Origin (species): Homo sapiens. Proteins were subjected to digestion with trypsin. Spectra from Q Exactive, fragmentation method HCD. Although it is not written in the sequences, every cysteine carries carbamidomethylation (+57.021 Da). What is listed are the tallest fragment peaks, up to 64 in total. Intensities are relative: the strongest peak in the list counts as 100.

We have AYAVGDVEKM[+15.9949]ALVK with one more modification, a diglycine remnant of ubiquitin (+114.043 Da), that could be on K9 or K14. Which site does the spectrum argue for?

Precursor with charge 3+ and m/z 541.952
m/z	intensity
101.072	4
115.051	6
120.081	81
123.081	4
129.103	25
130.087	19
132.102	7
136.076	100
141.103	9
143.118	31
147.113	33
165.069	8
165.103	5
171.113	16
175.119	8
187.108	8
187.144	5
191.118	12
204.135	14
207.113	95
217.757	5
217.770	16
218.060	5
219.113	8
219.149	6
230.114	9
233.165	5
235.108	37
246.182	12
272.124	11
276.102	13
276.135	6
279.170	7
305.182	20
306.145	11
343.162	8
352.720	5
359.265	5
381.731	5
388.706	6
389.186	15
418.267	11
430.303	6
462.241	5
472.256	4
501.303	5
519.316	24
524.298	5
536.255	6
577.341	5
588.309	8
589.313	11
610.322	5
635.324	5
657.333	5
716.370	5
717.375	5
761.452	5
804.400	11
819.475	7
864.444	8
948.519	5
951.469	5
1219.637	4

Fits K9, not K14: y1 at 147.113, y2 at 246.182 and y4 at 430.303. The modification resides on K9; written in full, AYAVGDVEK[+114.0429]M[+15.9949]ALVK.

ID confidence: firm, 99%
Peak labels: 136.076 [imm(Y)] | 207.113 [a2] | 235.108 [b2] | 147.113 [y1] | 143.118 [int AV-CO] | 129.103 [y1-H2O] | 130.087 [y1-NH3] | 171.113 [int AV] | 246.182 [y2] | 272.124 [int VGD] | 306.145 [b3] | 343.162 [int AVGD] | 819.475 [y6] | 430.303 [y4] | 610.322 [y10 2+] | 524.298 [y8 2+] | 948.519 [y7] | 359.265 [y3] | 577.341 [y5] | 1219.637 [y10]